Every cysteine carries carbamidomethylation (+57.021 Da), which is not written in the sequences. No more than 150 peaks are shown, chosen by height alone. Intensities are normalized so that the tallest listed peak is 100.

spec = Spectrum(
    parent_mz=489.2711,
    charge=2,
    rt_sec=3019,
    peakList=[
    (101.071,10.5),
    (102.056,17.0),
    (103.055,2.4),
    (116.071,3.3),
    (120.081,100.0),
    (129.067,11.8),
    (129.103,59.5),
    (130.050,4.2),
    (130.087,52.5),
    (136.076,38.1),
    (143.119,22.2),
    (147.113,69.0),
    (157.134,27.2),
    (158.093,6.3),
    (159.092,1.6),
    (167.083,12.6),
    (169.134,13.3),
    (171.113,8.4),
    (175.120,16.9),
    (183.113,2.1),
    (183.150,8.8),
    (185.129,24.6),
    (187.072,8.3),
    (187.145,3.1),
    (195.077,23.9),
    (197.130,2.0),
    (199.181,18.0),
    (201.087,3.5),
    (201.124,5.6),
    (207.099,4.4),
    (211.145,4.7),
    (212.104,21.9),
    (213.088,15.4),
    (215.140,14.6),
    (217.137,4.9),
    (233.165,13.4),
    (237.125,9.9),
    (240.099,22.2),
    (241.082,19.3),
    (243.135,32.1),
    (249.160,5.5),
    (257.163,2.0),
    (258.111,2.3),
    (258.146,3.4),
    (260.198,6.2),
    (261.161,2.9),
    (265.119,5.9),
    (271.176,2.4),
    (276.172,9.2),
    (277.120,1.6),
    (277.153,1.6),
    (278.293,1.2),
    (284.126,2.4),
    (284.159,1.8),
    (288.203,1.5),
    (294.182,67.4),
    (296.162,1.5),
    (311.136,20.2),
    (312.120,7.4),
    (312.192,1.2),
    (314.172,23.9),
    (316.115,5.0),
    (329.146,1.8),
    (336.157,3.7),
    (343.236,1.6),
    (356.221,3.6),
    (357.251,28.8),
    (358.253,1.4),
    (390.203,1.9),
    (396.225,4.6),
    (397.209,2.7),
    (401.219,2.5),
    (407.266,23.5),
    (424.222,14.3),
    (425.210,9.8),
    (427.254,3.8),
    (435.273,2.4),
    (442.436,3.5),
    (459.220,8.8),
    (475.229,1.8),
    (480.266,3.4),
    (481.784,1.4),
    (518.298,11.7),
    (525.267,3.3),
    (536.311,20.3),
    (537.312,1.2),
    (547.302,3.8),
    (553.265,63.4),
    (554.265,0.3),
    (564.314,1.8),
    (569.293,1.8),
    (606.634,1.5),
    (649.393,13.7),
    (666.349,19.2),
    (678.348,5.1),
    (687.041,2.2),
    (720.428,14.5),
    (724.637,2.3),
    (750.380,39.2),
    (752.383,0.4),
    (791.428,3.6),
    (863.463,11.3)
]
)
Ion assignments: 147.113 y1 | 294.182 y2 | 407.266 y3 | 536.311 y4 | 649.393 y5 | 720.428 y6 | 258.111 b2 | 329.146 b3 | 129.103 y1-H2O | 130.087 y1-NH3 | 276.172 y2-H2O | 277.153 y2-NH3 | 518.298 y4-H2O | 240.099 b2-H2O | 241.082 b2-NH3 | 311.136 b3-H2O | 312.120 b3-NH3 | 424.222 b4-H2O | 425.210 b4-NH3 | 553.265 b5-H2O | 666.349 b6-H2O | 101.071 a1 | 480.266 precursor-H2O^2+ | 157.134 AL-CO internal | 185.129 AL internal | 201.087 EA internal | 215.140 LE-CO internal | 233.165 LF-CO internal | 243.135 LE internal | 261.161 LF internal | 296.162 EAL-H2O internal | 314.172 EAL internal | 356.221 LEL internal | 390.203 ELF internal | 427.254 ALEL internal | 102.056 immonium E | 120.081 immonium F | 537.312 y4 isotope | 554.265 b5-H2O isotope
Interpretation: QEALELFK (confidence 0.99)
Modifications: none | Formula: C45H72N10O14 | Monoisotopic mass: 976.5229 Da | Error: +4.8 ppm | Bonds covered: 6 of 7 | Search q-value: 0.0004 | Protein: Threonine--tRNA ligase (thrS, A0AA87NLQ4)

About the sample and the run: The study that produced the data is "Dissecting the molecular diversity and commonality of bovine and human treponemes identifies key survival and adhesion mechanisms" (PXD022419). Recorded for this sample: organism: Treponema sp. T19; material: cell pellet. Protease: trypsin. The instrument in this experiment was Q Exactive.